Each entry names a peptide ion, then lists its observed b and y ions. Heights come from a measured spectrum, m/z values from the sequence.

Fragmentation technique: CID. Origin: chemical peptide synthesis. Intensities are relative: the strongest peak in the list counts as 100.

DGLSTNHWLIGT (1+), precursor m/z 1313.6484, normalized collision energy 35
(725.3213,12) [b7]
(726.3933,4) [y6]
(911.4006,35) [b8]
(1024.4846,58) [b9]
(1028.5160,3) [y9]
(1137.5687,100) [b10]
(1194.5902,45) [b11]
(1198.6215,20) [y11]

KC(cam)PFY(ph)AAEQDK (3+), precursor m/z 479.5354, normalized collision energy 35
(147.1128,3) [y1]
(195.6028,2) [y3(2+)]
(260.1241,4) [y4(2+)]
(262.1397,12) [y2]
(267.1307,1) [b4(2+)]
(289.1329,3) [b2]
(295.6426,13) [y5(2+)]
(331.1612,16) [y6(2+)]
(386.1856,2) [b3]
(388.6455,53) [b5(2+)]
(390.1983,19) [y3]
(424.1641,73) [b6(2+)]
(452.6761,17) [y7(2+)]
(459.6826,100) [b7(2+)]
(519.2409,67) [y4]
(524.2039,20) [b8(2+)]
(533.2541,12) [b4]
(574.7366,9) [y9(2+)]
(588.2332,14) [b9(2+)]
(590.2780,46) [y5]
(645.7466,10) [b10(2+)]
(654.7520,4) [y10(2+)]
(661.3151,25) [y6]
(776.2838,21) [b5]
(847.3209,16) [b6]
(904.3448,1) [y7]
(918.3580,5) [b7]

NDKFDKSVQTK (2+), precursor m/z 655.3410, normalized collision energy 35
(230.0771,9) [b2]
(248.1605,9) [y2]
(358.1721,15) [b3]
(376.2191,12) [y3]
(403.2243,9) [y7(2+)]
(475.2875,18) [y4]
(476.7585,12) [y8(2+)]
(505.2405,27) [b4]
(531.7643,33) [b9(2+)]
(540.8060,100) [y9(2+)]
(562.3195,39) [y5]
(582.2882,21) [b10(2+)]
(598.3195,33) [y10(2+)]
(620.2675,48) [b5]
(690.4145,55) [y6]
(748.3624,15) [b6]
(805.4414,45) [y7]
(835.3945,6) [b7]
(934.4629,30) [b8]
(952.5098,82) [y8]
(1062.5215,27) [b9]
(1080.6047,6) [y9]
(1163.5691,9) [b10]

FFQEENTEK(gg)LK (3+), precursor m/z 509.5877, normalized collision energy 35
(147.1128,2) [y1]
(251.6710,1) [y3(2+)]
(260.1969,14) [y2]
(295.1441,55) [b2]
(316.1923,3) [y4(2+)]
(366.7162,19) [y5(2+)]
(423.2027,26) [b3]
(488.2589,21) [y7(2+)]
(502.3347,66) [y3]
(552.2453,25) [b4]
(616.8095,100) [y9(2+)]
(631.3774,43) [y4]
(634.2831,8) [b9(2+)]
(681.2878,45) [b5]
(690.3437,17) [y10(2+)]
(690.8251,25) [b10(2+)]
(732.4250,16) [y5]
(795.3308,11) [b6]
(846.4680,5) [y6]
(896.3785,3) [b7]
(975.5106,1) [y7]
(1025.4210,2) [b8]

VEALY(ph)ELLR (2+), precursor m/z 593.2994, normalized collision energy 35
(175.1190,4) [y1]
(229.1183,33) [b2]
(288.2030,16) [y2]
(300.1554,23) [b3]
(401.2871,4) [y3]
(413.2395,8) [b4]
(443.7253,4) [y6(2+)]
(479.2439,58) [y7(2+)]
(530.3297,9) [y4]
(543.7652,9) [y8(2+)]
(656.2691,5) [b5]
(773.3593,57) [y5]
(785.3117,4) [b6]
(886.4434,32) [y6]
(898.3958,15) [b7]
(957.4805,100) [y7]
(1011.4799,14) [b8]
(1086.5231,2) [y8]

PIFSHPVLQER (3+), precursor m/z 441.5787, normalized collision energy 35
(175.1190,1) [y1]
(211.1441,8) [b2]
(291.6554,3) [b5(2+)]
(358.2125,1) [b3]
(371.2163,42) [y6(2+)]
(389.7159,6) [b7(2+)]
(432.2201,4) [y3]
(483.2618,4) [y8(2+)]
(545.3042,19) [y4]
(556.7960,100) [y9(2+)]
(582.3035,13) [b5]
(613.3380,27) [y10(2+)]
(644.3726,3) [y5]
(741.4254,16) [y6]

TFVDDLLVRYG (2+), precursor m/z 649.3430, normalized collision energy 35
(239.1026,28) [y2]
(249.1234,13) [b2]
(348.1918,5) [b3]
(395.2037,84) [y3]
(463.2187,5) [b4]
(494.2722,47) [y4]
(525.2849,5) [y9(2+)]
(530.2953,78) [b9(2+)]
(578.2457,5) [b5]
(598.8192,5) [y10(2+)]
(607.3562,25) [y5]
(611.8270,41) [b10(2+)]
(691.3297,13) [b6]
(720.4403,7) [y6]
(804.4138,27) [b7]
(835.4672,9) [y7]
(903.4822,45) [b8]
(950.4942,23) [y8]
(1049.5626,36) [y9]
(1059.5834,100) [b9]

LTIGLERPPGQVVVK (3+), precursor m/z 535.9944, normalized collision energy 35
(215.1390,9) [b2]
(385.2445,2) [b4]
(412.2554,2) [y8(2+)]
(490.3060,3) [y9(2+)]
(498.3286,6) [b5]
(517.8033,4) [b10(2+)]
(554.8273,14) [y10(2+)]
(611.3693,14) [y11(2+)]
(639.8801,66) [y12(2+)]
(680.9010,1) [b13(2+)]
(696.4221,100) [y13(2+)]
(746.9459,11) [y14(2+)]
(823.5036,1) [y8]